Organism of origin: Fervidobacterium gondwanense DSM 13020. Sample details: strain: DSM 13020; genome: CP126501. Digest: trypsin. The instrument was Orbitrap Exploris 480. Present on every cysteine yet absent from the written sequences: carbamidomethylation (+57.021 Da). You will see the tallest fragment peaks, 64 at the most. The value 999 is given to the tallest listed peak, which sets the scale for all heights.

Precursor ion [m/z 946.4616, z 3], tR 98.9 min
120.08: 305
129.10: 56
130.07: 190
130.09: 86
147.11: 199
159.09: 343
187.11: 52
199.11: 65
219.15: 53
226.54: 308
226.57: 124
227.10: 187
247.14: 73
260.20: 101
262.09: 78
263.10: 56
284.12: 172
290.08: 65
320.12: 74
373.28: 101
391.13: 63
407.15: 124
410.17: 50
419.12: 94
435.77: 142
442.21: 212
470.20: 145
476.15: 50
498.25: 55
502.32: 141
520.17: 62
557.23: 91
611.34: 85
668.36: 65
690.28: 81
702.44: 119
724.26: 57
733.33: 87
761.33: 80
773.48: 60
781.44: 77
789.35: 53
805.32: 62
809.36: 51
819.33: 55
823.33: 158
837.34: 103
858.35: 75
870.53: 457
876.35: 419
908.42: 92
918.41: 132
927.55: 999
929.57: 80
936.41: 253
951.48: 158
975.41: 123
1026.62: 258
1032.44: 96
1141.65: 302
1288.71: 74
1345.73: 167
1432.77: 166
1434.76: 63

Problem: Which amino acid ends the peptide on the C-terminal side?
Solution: Lysine [K].

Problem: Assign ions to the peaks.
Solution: 147.11 (y1) | 260.20 (y2) | 373.28 (y3) | 502.32 (y4) | 702.44 (y6) | 773.48 (y7) | 870.53 (y8) | 435.77 (y8^2) | 927.55 (y9) | 1026.62 (y10) | 1141.65 (y11) | 1288.71 (y12) | 1345.73 (y13) | 1432.77 (y14) | 951.48 (y18^2) | 247.14 (b2) | 823.33 (b7) | 936.41 (b8) | 129.10 (y1-H2O) | 130.09 (y1-NH3) | 805.32 (b7-H2O) | 918.41 (b8-H2O) | 219.15 (a2) | 908.42 (a8) | 199.11 (internal PE-CO) | 227.10 (internal PE) | 262.09 (internal TC) | 263.10 (internal FD) | 284.12 (internal PEG) | 290.08 (internal CE) | 320.12 (internal GFD) | 407.15 (internal SGFD) | 419.12 (internal CEE) | 470.20 (internal PEGW) | 476.15 (internal CEEG) | 498.25 (internal PASIE) | 520.17 (internal TCEE) | 557.23 (internal PEGWS) | 611.34 (internal PASIEL) | 120.08 (immonium F) | 159.09 (immonium W)

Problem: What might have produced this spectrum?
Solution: VFTCEEGIPEGWSGFDVGPASIELIK (almost certain)

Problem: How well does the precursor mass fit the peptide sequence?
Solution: From the calculated m/z, 946.4616, an error of 0.0 ppm follows.